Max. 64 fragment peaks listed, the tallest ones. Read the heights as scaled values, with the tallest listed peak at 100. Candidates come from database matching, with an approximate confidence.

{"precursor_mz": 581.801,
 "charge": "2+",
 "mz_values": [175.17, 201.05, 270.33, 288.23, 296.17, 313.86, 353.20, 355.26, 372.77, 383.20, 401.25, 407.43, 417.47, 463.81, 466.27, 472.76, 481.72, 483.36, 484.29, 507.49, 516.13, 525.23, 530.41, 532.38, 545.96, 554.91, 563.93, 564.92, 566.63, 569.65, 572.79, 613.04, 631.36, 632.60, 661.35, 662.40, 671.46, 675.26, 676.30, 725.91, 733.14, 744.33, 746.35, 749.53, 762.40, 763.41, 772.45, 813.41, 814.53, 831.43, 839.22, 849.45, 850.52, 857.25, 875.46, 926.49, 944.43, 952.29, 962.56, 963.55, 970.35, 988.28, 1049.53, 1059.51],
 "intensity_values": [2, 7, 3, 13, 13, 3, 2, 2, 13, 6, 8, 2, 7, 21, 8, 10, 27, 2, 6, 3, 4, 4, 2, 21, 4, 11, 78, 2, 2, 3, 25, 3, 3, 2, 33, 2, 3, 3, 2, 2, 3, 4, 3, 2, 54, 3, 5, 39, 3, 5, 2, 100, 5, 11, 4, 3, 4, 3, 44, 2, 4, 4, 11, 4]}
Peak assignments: {"y(1)": 175.17, "y(2)": 288.23, "b(3)-H2O": 296.17, "y(6)-H2O++": 372.77, "b(4)-H2O": 383.20, "b(4)": 401.25, "y(8)-H2O++": 472.76, "y(8)++": 481.72, "b(5)-H2O": 484.29, "y(4)": 532.38, "precursor-H2O++": 572.79, "b(6)": 631.36, "y(5)": 661.35, "y(5) isotope": 662.40, "y(6)-H2O": 744.33, "b(7)": 746.35, "y(6)": 762.40, "y(6) isotope": 763.41, "y(7)-H2O": 831.43, "y(7)": 849.45, "y(7) isotope": 850.52, "b(8)": 875.46, "y(8)-H2O": 944.43, "y(8)": 962.56, "y(8) isotope": 963.55, "y(9)": 1049.53}
Candidates, best first:
1. LSLSTEDEIR [0.99]
Elemental formula: C48H83N13O20; Monoisotopic mass: 1161.5877 Da; Explained intensity: 61%; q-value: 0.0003; Order not fixed by the main ion series: none

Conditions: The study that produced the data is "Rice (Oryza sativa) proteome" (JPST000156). Sample from Oryza sativa. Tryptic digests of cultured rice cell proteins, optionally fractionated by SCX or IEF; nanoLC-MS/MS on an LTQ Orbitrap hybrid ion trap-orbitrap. Enzymatic digestion was performed using trypsin. For these measurements the instrument was LTQ Orbitrap. Fragments were measured at unit resolution, so match them within 0.5 m/z.